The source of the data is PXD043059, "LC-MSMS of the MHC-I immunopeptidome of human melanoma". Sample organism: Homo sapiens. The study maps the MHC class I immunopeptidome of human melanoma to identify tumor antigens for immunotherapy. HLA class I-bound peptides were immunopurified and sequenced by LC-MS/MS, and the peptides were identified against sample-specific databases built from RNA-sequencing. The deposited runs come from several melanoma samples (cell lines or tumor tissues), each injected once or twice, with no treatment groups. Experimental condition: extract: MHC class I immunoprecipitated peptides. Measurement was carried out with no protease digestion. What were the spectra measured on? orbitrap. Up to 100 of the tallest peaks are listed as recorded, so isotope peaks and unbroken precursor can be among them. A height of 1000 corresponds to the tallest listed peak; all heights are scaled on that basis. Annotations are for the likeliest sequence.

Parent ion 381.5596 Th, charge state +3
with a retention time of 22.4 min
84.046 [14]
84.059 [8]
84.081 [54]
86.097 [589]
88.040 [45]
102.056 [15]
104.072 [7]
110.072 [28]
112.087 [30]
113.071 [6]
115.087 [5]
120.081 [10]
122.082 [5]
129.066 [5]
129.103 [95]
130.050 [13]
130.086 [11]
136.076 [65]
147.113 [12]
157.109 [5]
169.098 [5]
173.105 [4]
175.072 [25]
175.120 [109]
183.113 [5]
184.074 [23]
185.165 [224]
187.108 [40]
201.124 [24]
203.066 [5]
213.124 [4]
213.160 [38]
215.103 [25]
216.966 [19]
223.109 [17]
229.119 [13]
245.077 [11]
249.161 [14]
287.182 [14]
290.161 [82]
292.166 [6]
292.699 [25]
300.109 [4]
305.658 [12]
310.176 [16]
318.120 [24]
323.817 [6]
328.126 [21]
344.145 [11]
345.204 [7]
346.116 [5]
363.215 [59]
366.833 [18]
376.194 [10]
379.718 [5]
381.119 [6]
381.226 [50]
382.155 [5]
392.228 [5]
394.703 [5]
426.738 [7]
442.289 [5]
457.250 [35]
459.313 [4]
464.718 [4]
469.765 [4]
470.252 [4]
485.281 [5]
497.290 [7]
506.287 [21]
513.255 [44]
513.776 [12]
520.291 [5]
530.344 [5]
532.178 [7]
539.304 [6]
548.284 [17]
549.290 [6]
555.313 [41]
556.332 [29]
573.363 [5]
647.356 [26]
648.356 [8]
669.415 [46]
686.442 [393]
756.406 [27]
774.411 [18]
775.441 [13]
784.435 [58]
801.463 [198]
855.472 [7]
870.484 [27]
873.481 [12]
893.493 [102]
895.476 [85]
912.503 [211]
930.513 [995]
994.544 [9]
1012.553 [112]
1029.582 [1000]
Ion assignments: y_1 (175.120); y_3 (459.313); y_4 (573.363); y_4++ (287.182); y_5 (686.442); y_6 (801.463); y_7 (930.513); y_8 (1029.582); b_2 (213.160); y_1-H2O (157.109); y_3-NH3 (442.289); y_4-NH3 (556.332); y_5-NH3 (669.415); y_6-NH3 (784.435); y_6-H2O++ (392.228); y_7-H2O (912.503); y_7-NH3++ (457.250); y_8-NH3 (1012.553); y_8-H2O++ (506.287); a_2 (185.165); int VE-CO (201.124); int VE (229.119); int ED (245.077); int VED (344.145); E-H2O immonium (84.046); K-NH3 immonium (84.081); L/I immonium (86.097); D immonium (88.040); E immonium (102.056); R-NH3 immonium (112.087)
Best hit: IVEDINKRR - 0.99
Mods: none | Precursor mass error: +0.2 ppm | Matched intensity: 76% | Bond coverage: 7 of 8 | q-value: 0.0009 | Observed mass: 1141.657 Da